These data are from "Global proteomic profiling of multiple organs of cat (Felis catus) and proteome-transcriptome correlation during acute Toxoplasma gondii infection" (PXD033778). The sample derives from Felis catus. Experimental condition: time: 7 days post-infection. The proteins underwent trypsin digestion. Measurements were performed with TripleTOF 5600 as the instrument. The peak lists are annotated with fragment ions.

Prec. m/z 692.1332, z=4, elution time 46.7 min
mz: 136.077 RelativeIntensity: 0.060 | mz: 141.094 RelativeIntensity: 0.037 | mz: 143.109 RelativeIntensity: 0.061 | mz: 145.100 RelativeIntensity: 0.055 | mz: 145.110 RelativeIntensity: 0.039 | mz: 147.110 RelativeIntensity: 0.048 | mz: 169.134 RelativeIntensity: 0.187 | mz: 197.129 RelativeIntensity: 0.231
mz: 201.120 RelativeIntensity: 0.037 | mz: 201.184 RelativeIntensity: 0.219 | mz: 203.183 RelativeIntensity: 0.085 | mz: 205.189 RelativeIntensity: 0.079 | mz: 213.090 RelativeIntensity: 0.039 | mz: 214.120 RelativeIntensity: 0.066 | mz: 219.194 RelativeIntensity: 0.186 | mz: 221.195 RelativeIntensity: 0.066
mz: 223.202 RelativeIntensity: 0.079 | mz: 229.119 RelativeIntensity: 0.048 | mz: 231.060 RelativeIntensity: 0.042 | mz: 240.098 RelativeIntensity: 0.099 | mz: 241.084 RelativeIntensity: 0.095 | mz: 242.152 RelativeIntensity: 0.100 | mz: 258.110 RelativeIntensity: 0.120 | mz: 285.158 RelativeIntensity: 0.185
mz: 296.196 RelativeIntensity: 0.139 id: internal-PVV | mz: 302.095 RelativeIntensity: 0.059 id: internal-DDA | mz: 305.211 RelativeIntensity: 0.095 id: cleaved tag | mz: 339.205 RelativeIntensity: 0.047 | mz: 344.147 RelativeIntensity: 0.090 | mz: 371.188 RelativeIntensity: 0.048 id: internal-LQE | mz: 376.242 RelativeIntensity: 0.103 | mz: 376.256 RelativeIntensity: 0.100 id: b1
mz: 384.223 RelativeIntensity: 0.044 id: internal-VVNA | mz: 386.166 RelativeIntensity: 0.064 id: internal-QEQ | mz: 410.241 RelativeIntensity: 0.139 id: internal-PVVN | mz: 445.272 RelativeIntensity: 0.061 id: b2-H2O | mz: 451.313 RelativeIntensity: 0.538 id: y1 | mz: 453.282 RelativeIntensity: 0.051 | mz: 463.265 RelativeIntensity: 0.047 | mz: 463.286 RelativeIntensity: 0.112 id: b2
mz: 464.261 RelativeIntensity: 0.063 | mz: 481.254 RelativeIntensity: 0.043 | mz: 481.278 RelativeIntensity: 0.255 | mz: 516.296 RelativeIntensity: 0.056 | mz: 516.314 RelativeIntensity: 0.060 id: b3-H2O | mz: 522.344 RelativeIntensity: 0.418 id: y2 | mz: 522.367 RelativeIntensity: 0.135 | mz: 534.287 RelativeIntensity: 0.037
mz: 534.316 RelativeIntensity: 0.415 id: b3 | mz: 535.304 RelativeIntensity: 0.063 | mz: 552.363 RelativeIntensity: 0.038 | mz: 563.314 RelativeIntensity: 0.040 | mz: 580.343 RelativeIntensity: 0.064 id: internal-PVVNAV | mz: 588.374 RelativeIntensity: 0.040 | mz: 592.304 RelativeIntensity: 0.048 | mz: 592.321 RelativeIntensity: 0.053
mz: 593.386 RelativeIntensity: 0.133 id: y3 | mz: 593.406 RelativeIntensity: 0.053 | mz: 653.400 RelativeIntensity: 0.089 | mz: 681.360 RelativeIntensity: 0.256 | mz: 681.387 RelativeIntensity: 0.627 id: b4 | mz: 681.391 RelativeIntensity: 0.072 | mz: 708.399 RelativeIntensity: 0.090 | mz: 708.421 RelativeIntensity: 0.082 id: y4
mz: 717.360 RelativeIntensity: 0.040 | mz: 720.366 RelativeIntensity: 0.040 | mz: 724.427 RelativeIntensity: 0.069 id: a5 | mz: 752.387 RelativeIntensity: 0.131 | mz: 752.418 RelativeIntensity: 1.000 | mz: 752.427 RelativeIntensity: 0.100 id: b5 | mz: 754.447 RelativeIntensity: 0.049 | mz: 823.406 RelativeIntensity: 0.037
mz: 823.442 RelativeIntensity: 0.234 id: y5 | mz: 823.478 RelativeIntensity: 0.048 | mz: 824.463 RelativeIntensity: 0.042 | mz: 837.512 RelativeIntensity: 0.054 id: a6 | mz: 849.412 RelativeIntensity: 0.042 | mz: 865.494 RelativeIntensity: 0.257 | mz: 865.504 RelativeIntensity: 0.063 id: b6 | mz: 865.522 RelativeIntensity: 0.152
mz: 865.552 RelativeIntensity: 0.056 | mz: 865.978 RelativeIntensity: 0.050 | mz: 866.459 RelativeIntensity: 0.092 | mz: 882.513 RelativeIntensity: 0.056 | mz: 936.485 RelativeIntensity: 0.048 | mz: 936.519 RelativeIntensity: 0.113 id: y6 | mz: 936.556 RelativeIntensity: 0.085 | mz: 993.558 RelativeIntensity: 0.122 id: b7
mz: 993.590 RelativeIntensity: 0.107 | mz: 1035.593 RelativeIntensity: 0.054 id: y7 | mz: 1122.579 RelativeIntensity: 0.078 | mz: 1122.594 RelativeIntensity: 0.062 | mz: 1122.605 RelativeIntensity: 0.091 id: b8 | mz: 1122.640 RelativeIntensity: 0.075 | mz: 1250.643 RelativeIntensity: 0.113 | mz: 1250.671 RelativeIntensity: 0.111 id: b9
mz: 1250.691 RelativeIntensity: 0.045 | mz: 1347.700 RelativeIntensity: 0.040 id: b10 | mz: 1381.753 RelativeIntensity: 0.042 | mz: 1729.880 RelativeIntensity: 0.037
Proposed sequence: [iTRAQ8plex]-ASAFALQEQPVVNAVIDDAAK[iTRAQ8plex] - 99%
PTMs: an iTRAQ 8-plex tag on the N-terminus and an iTRAQ 8-plex tag on K21
Chemical formula: C109[13C]14H201N31[15N]2O38
Monoisotopic mass: 2764.5221 Da
Error: -6.6 ppm
Cleavages seen: 17 of 20
Precursor neutral mass: 2764.504 Da